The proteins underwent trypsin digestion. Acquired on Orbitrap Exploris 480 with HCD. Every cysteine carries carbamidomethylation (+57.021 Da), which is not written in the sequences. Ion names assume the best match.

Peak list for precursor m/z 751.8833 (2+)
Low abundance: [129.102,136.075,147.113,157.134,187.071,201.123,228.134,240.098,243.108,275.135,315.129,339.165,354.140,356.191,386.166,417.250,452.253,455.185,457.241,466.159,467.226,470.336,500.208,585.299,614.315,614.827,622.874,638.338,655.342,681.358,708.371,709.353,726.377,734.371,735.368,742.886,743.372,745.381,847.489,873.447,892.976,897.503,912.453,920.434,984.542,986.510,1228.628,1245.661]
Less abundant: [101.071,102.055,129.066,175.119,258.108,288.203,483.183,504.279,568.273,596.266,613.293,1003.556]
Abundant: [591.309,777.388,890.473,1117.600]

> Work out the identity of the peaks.
175.119 (y_1 +R), 288.203 (y_2 +I), 417.250 (y_3 +E), 504.279 (y_4 +S), 591.309 (y_5 +S), 777.388 (y_6 +W), 890.473 (y_7 +L), 1003.556 (y_8 +L), 1117.600 (y_9 +N), 1245.661 (y_10 +Q), 129.066 (b_2 +AG), 258.108 (b_3 +E), 386.166 (b_4 +Q), 500.208 (b_5 +N), 613.293 (b_6 +L), 726.377 (b_7 +L), 912.453 (b_8 +W), 873.447 (y_7-NH3), 1228.628 (y_10-NH3), 240.098 (b_3-H2O), 483.183 (b_5-NH3), 596.266 (b_6-NH3), 708.371 (b_7-H2O), 709.353 (b_7-NH3), 101.071 (a_2), 585.299 (a_6), 743.372 (precursor-NH3++), 187.071 (int(GE)), 228.134 (int(NL)), 243.108 (int(QN)), 315.129 (int(GEQ)), 356.191 (int(QNL)), 102.055 (Imm-E)

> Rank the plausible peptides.
AGEQNLLWSSEIR
Confidence: 0.99
Other contenders: none in contention

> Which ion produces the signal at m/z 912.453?
The signal at m/z 912.453 is annotated b_8: the first 8 residues (AGEQNLLW), charge 1+.